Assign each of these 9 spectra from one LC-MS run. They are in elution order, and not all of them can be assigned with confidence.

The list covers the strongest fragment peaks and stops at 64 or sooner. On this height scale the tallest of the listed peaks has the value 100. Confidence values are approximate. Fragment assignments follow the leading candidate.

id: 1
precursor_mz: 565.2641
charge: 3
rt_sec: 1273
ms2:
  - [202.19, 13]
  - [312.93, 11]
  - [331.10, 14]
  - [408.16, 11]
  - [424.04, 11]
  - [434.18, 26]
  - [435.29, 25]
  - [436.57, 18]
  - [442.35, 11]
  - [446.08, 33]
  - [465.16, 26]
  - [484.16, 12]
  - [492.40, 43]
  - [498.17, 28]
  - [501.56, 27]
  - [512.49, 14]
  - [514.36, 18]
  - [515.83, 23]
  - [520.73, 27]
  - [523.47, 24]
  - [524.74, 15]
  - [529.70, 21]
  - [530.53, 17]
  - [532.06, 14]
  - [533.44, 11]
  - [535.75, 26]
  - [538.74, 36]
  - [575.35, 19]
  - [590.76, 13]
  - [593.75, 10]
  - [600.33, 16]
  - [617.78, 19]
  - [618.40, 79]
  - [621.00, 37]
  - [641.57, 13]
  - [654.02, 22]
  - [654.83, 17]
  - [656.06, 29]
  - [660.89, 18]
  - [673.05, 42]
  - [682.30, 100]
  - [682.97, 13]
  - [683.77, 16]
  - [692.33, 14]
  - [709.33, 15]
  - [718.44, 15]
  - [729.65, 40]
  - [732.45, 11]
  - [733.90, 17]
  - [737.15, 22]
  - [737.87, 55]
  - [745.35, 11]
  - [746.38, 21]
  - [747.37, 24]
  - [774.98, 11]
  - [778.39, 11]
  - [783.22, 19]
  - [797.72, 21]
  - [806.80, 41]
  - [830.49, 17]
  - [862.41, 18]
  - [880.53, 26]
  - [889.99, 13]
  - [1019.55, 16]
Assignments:
y4	434.18
y6 +AL	618.40
y7 +E	747.37
y11²⁺	617.78
y12²⁺ +E	682.30
y13²⁺ +Q	746.38
b3 +DSQ	331.10
b9²⁺	538.74
y6-H2O	600.33
Peptide call: DSQEEEKTEALTS(+27.99)AK
Confidence in the match: 65%
Competing matches: DSQEEEKTEALT(+27.99)SAK, probability 25%
Positional isomers that this scan does not fully resolve.

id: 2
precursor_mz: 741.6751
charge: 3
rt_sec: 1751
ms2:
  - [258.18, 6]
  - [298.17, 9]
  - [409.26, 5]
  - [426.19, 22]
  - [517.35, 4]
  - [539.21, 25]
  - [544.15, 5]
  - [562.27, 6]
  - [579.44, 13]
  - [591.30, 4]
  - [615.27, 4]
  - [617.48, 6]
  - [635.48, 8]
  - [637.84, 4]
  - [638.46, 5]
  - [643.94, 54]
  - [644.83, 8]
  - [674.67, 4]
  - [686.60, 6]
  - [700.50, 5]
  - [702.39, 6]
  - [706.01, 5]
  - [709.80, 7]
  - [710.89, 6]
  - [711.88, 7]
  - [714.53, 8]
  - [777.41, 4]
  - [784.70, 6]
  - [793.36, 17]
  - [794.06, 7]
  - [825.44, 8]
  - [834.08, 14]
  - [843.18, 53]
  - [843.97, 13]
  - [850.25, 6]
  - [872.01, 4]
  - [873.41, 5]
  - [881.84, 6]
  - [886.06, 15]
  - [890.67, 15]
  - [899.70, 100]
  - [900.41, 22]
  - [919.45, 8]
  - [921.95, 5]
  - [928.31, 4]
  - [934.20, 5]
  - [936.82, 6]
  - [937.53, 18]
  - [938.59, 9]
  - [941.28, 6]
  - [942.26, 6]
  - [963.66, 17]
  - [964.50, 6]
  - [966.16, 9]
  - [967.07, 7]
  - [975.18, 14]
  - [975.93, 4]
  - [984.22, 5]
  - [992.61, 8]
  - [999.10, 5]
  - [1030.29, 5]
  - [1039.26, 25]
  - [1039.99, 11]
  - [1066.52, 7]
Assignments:
y3 +C(+47.98)QK	426.19
y4 +I	539.21
y5 +V	638.46
y8 +PTT	937.53
y9 +E	1066.52
y17²⁺	963.66
b2 +C(+57.02)H	298.17
b5 +PGY	615.27
b10²⁺	579.44
b11²⁺ +E	643.94
b14²⁺ +PTT	793.36
b15²⁺ +V	843.18
b16²⁺ +I	899.70
b17²⁺ +C(+47.98)	975.18
b18²⁺ +Q	1039.26
y2-NH3	258.18
y8-H2O	919.45
b15-H2O²⁺	834.08
b16-H2O²⁺	890.67
b17-H2O²⁺	966.16
y8+i	938.59
Peptide call: C(+57.02)HPGYKPTTDEPTTVIC(+47.98)QK
Confidence in the match: 90%
Precursor mass error: +2.3 ppm
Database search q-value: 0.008

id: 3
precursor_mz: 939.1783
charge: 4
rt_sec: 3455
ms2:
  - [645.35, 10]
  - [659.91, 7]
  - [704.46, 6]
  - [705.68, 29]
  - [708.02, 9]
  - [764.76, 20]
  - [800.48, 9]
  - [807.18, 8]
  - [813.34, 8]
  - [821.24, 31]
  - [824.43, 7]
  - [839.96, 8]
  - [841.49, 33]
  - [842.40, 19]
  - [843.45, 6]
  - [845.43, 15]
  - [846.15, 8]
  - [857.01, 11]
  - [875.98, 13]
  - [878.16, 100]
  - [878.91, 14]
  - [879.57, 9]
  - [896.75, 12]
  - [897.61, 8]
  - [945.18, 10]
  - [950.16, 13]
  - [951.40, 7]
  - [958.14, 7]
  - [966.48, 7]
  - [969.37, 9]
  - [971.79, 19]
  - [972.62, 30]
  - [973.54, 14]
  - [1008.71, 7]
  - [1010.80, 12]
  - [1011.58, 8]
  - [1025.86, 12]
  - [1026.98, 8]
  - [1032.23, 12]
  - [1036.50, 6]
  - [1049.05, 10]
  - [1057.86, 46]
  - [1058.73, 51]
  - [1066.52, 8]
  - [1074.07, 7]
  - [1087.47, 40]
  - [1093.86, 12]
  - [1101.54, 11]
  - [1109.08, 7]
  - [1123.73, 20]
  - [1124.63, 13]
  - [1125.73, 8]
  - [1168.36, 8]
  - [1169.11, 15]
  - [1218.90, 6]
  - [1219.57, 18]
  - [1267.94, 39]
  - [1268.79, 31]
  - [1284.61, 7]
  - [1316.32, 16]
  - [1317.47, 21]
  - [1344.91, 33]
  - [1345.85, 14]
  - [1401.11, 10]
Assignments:
y7	704.46
y23²⁺	1267.94
y24²⁺ +P	1316.32
y24³⁺	878.16
y25²⁺ +G	1344.91
b8	841.49
b11 +PQG	1123.73
b14²⁺ +PPP	708.02
b15²⁺ +L	764.76
b16²⁺ +L	821.24
y19³⁺ or b20-H2O³⁺	705.68
y22³⁺ or a8	813.34
y19²⁺ or b20-H2O²⁺	1057.86
b8+i	842.40
b11+i	1124.63
Peptide call: DHSHGPPLPQGPPPLLPM(+15.99)SC(+57.02)SSC(+57.02)QHATFGTN(+0.98)GAQR
Confidence in the match: 75%
Competing matches: DHSHGPPLPQGPPPLLPM(+15.99)SC(+57.02)SSC(+57.02)QHATFGTNGAQ(+0.98)R, probability 5%; DHSHGPPLPQGPPPLLPM(+15.99)SC(+57.02)SSC(+57.02)Q(+0.98)HATFGTNGAQR, probability 5%
Positional isomers that this scan does not fully resolve.

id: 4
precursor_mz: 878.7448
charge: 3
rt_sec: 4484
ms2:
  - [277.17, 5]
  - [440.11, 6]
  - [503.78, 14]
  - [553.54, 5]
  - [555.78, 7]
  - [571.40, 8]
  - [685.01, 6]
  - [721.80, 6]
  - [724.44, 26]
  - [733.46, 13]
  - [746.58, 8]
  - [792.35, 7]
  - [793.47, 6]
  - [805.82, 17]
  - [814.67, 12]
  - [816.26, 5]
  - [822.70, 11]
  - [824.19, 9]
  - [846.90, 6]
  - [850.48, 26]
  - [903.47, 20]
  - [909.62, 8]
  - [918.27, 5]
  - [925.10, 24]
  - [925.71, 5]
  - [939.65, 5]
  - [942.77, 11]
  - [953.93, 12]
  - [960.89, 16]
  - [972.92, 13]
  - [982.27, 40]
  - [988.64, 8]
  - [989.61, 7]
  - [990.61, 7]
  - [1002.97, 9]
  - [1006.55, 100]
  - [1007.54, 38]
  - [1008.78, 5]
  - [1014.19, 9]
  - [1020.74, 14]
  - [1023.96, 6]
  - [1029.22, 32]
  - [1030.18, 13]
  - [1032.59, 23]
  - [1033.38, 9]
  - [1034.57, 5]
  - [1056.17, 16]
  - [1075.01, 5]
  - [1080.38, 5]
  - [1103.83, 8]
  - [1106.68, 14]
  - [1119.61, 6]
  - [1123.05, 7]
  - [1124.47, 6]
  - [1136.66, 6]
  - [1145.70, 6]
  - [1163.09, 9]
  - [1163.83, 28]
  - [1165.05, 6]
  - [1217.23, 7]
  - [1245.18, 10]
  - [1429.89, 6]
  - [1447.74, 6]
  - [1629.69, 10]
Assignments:
y8	909.62
y9 +P	1006.55
y9²⁺	503.78
y17²⁺	982.27
y18²⁺ +T	1032.59
y20²⁺ +IL	1145.70
b5	571.40
b8 +TGS	816.26
b13²⁺	733.46
b14²⁺ +Y	814.67
b20²⁺	1106.68
b21²⁺ +I	1163.09
y9-H2O	988.64
y17-H2O²⁺	972.92
y20-H2O²⁺	1136.66
b4-H2O	440.11
b13-H2O	1447.74
b13-H2O²⁺	724.44
b14-H2O²⁺	805.82
y9-H2O+i	989.61
y9+i	1007.54
Peptide call: NTEILTGSW(+31.99)SDQTYPEGTQAIYK
Confidence in the match: 40%

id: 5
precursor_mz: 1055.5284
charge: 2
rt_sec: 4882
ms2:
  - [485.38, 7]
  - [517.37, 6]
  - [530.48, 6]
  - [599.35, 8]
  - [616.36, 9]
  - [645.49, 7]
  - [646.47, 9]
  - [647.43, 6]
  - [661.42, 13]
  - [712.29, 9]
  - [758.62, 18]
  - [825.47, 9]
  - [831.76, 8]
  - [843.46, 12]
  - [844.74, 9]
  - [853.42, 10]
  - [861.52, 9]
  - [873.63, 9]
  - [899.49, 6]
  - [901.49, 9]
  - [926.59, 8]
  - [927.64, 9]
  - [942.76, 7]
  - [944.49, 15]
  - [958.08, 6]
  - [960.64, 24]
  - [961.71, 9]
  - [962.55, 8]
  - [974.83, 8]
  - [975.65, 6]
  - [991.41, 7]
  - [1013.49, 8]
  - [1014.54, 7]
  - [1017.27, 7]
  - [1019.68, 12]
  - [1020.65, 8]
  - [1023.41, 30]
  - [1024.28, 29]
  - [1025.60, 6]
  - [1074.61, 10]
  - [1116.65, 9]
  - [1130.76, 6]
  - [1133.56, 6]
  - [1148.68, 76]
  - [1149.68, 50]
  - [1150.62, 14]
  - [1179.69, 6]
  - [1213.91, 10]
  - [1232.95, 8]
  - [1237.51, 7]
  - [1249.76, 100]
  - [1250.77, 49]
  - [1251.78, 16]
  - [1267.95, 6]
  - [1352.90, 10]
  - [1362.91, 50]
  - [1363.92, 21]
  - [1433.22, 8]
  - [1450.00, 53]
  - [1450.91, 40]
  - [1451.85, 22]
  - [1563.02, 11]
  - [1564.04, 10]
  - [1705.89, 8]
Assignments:
y5	517.37
y6 +Q	645.49
y7 +L	758.62
y8 +D	873.63
y9 +S	960.64
y11 +ST	1148.68
y12 +T	1249.76
y13 +L	1362.91
y14 +S	1450.00
y15 +L	1563.02
b6	661.42
b8 +SL	861.52
b9 +T	962.55
y9-H2O	942.76
y11-H2O	1130.76
b8-H2O	843.46
b9-H2O	944.49
y9+i	961.71
y11+i	1149.68
y12+i	1250.77
y13+i	1363.92
y14+i	1450.91
y15+i	1564.04
Peptide call: YED(-18.01)GTLSLTSTSDLQSGIIK
Confidence in the match: 55%
Competing matches: YEDGT(-18.01)LSLTSTSDLQSGIIK, probability 25%; YE(-18.01)DGTLSLTSTSDLQSGIIK, probability 10%
Positional isomers that this scan does not fully resolve.

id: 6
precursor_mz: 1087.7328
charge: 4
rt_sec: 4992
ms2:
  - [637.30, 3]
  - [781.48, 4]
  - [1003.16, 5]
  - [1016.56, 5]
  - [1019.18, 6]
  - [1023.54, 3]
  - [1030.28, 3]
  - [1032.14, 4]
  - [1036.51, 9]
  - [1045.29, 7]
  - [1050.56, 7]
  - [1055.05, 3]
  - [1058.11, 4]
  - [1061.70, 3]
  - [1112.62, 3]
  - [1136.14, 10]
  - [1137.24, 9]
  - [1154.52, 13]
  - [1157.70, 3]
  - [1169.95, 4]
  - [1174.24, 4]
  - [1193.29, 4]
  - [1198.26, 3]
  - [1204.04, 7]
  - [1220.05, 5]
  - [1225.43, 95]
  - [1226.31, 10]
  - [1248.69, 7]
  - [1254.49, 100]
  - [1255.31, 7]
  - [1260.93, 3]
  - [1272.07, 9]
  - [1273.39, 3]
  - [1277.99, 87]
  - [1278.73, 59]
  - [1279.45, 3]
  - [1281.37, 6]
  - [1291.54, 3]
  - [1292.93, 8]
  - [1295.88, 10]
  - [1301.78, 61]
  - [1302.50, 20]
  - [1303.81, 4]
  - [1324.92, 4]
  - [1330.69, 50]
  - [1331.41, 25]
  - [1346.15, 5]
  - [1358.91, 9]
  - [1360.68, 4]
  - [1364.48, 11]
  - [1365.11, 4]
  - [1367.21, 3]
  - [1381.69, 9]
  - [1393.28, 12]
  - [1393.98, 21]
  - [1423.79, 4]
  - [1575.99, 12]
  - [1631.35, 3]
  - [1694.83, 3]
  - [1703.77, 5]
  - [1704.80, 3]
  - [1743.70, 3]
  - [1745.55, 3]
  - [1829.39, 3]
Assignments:
y17²⁺	1055.05
y18²⁺ +D	1112.62
y29³⁺	1136.14
y34³⁺	1277.99
y36³⁺ +SA	1330.69
y38³⁺ +ST	1393.28
b27²⁺	1393.98
Peptide call: GISTSAASPAVGTVGMDM(+15.99)DEDDDFSKWNFYYSPQSSPDKK at M+1
Confidence in the match: 60%

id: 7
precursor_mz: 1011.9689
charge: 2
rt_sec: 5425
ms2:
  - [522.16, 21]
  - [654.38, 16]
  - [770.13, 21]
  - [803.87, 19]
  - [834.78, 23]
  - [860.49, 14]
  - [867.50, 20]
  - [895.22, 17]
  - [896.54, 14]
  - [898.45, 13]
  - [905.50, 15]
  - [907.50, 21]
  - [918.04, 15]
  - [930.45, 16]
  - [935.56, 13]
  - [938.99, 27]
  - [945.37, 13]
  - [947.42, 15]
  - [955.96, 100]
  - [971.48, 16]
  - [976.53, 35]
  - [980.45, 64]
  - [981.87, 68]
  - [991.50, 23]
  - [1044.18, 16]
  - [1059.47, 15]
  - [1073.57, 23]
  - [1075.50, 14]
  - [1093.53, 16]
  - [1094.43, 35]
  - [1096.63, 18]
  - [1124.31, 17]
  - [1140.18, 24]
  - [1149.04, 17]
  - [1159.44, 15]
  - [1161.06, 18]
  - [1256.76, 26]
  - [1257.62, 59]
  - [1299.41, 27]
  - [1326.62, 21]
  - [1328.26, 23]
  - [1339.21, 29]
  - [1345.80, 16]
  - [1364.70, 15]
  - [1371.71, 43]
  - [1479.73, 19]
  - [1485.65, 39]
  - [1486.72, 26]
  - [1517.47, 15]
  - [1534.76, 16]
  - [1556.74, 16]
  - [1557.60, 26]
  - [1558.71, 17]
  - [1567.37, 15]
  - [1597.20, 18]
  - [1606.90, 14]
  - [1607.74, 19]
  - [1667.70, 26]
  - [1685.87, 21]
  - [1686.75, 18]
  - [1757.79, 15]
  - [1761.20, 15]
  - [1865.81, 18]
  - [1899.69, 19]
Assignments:
y7	980.45
y8 +L	1093.53
y9 +Y	1256.76
y10 +D	1371.71
y11 +N	1485.65
y12 +A	1556.74
b8	930.45
y8-H2O	1075.50
y13-NH3	1667.70
y11+i	1486.72
Peptide call: LPQQANDYLNS(+27.99)FNWER
Confidence in the match: 35%

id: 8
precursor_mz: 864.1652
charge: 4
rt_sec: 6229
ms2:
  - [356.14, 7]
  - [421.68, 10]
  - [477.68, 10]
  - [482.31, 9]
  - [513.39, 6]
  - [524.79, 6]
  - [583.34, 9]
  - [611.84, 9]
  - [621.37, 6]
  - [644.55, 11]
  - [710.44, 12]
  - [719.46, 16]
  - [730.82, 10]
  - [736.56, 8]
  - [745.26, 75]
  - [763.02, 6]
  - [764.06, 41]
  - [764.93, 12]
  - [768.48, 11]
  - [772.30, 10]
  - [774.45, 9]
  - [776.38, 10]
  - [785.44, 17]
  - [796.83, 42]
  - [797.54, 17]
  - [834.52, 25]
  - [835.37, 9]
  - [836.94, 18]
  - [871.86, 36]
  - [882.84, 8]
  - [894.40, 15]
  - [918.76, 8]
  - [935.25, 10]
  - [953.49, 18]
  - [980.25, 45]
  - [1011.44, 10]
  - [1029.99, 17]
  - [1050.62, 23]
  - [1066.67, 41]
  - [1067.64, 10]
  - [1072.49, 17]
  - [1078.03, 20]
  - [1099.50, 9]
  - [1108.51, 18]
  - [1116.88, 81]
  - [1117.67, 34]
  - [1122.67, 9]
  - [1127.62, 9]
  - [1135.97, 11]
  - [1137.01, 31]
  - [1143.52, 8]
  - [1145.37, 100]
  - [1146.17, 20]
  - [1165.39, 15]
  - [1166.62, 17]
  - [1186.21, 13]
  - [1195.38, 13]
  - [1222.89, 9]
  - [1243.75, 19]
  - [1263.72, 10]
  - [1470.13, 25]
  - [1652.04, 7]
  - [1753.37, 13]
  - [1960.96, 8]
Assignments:
y6	745.26
y10	1099.50
y19²⁺	1116.88
y20²⁺ +G	1145.37
y20³⁺	764.06
y21³⁺ +V	796.83
b8	953.49
b8²⁺	477.68
b9 +I	1066.67
b10 +V	1165.39
b10²⁺	583.34
b11 +G	1222.89
b11²⁺	611.84
b23³⁺	871.86
b26³⁺ +PDL	980.25
b9-H2O²⁺	524.79
b7-H2O or y22³⁺	834.52
y17²⁺ or y27³⁺	1011.44
b9+i	1067.64
Peptide call: (+27.99)-FSC(+57.02)KPGFTIVGPNSVQC(+57.02)YHFGLSPDLPIC(+57.02)K
Confidence in the match: 30%

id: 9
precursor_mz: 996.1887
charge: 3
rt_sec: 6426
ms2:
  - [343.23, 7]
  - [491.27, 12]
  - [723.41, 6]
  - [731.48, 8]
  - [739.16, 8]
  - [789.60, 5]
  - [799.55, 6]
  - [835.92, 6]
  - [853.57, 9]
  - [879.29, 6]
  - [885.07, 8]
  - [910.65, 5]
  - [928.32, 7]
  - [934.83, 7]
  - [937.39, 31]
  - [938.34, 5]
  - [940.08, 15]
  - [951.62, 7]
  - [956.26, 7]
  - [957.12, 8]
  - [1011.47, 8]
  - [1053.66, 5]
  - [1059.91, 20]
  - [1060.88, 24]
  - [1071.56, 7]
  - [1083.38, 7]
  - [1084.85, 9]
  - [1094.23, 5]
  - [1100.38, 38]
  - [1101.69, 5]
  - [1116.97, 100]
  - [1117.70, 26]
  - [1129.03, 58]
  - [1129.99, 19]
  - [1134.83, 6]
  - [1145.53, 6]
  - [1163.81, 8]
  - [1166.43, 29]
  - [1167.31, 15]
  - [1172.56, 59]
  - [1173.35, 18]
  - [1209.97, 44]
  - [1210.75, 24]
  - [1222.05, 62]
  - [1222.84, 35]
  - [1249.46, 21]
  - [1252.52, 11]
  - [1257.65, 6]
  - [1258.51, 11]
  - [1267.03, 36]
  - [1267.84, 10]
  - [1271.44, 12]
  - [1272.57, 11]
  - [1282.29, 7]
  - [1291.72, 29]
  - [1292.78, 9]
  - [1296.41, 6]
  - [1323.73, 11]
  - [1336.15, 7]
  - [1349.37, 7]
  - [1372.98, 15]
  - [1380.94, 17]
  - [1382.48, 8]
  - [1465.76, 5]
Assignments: -
Peptide call: unassigned

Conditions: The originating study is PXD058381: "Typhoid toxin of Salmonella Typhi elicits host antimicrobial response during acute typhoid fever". Sample organism: Homo sapiens. Plasma proteomics of human participants challenged with wild-type toxigenic or toxin-negative Salmonella Typhi, compared with uninfected baseline samples. The study asks which host proteins are released in response to typhoid toxin during bacteraemia. The sample: material: blood plasma, immunodepleted of 14 abundant proteins. Proteins were proteolysed with trypsin. Fragmentation by CID; spectra measured on LTQ Orbitrap Elite. Fragments were measured at unit resolution, so match them within 0.5 m/z.